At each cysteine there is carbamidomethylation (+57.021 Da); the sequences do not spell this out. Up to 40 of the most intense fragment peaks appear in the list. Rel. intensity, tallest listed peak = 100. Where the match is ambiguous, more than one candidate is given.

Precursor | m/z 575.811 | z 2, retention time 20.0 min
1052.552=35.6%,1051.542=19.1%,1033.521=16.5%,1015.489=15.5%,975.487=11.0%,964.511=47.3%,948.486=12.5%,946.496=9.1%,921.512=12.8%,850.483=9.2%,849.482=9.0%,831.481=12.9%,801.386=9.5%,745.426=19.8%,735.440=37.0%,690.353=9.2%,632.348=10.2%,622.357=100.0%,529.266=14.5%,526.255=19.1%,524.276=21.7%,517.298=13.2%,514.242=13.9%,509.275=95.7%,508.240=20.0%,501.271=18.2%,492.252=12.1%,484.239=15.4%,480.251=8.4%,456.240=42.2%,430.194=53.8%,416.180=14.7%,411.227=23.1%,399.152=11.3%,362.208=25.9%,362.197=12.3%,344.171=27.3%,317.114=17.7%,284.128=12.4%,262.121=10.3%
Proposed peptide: VSDNLIFNTK (prob. 0.99)
Modified residues: none | Formula: C51H83N13O17 | Matched intensity: 59% | Backbone bonds with an ion: 7 of 9 | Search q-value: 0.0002 | Protein: Inosine-5'-monophosphate dehydrogenase (PBANKA_0821700, A0A509AIS9) | Protein positions: 497-506 | Organism: Plasmodium berghei | Neutral mass: 1149.607 Da
Ions assigned: int FN at 262.121, b3-H2O at 284.128, y3 at 362.208, b4-NH3 at 399.152, b4 at 416.180, int SDNL at 430.194, y4-NH3 at 492.252, a5 at 501.271, y4 at 509.275, b5 at 529.266, y5 at 622.357, y6 at 735.440, y7-H2O at 831.481, y7 at 849.482, y7 isotope at 850.483, y8-H2O at 946.496, y8 at 964.511, y9-H2O at 1033.521, y9 at 1051.542

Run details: The digestion used trypsin. The instrument in this experiment was timsTOF Pro.